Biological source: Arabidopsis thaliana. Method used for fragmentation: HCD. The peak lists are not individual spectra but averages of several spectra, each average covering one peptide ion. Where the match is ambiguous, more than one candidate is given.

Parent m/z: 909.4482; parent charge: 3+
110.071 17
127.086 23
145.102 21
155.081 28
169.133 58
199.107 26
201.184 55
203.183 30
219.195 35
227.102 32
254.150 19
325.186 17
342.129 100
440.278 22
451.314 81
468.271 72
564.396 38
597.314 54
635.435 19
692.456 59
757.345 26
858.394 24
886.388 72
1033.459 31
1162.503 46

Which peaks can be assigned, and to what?
internal GP-CO = 127.09; internal GP = 155.08; internal PE-CO = 199.11; internal PE = 227.10; internal GPV = 254.15; internal PVGA = 325.19; internal PED = 342.13; a(1) = 440.28; y(1) = 451.31; b(1) = 468.27; y(2) = 564.40; b(2) = 597.31; y(3) = 635.44; y(4) = 692.46; b(3) = 757.35; a(4) = 858.39; b(4) = 886.39; b(5) = 1033.46; b(6) = 1162.50

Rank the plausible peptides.
1. (+304.21)-YEC(+57.02)EFEMPEDFGPVGAIK(+304.21), very strong, 99%

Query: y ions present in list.
y1, y2, y3 and y4.

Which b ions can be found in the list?
b1, b2, b3, b4, b5 and b6.

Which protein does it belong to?
Lipoxygenase 2, chloroplastic (LOX2, P38418), residues 137 to 154.